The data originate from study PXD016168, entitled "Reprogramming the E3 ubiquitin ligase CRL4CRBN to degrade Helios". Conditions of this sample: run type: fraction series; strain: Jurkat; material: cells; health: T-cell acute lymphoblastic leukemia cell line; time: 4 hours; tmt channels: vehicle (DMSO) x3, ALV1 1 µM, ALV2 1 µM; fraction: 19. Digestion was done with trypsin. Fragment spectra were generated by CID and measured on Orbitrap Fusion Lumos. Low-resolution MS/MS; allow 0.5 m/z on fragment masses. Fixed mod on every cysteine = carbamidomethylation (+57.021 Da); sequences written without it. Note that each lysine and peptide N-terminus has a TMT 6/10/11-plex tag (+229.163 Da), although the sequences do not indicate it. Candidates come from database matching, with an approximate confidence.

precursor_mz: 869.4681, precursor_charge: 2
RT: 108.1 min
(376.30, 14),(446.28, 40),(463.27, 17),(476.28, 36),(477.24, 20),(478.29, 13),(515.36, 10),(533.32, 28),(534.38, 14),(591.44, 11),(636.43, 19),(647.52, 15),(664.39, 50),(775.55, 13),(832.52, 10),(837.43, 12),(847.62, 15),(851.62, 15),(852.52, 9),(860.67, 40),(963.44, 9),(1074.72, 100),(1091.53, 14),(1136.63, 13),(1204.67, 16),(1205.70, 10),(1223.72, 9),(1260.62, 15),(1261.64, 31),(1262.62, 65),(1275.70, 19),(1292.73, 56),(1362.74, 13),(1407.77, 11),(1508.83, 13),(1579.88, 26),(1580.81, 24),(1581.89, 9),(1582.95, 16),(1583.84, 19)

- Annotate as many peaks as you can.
  376.30 is y1+ | 446.28 is b2+ | 463.27 is y2+ | 515.36 is b3-H2O+ | 533.32 is b3+ | 534.38 is y3+ | 636.43 is a4+ | 647.52 is y4+ | 664.39 is b4+ | 775.55 is y5+ | 832.52 is b6+ | 860.67 is prec-H2O++ | 963.44 is b7+ | 1074.72 is y8+ | 1091.53 is b8+ | 1204.67 is b9+ | 1205.70 is y9+ | 1275.70 is b10+ | 1292.73 is y10+ | 1362.74 is b11+ | 1407.77 is y11+

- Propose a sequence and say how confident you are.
  #1 TDSMPAMQLASK 0.99

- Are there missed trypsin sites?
  None were missed.

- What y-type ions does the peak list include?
  y1, y2, y3, y4, y5, y8, y9, y10 and y11.

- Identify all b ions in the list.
  b2, b3, b4, b6, b7, b8, b9, b10 and b11.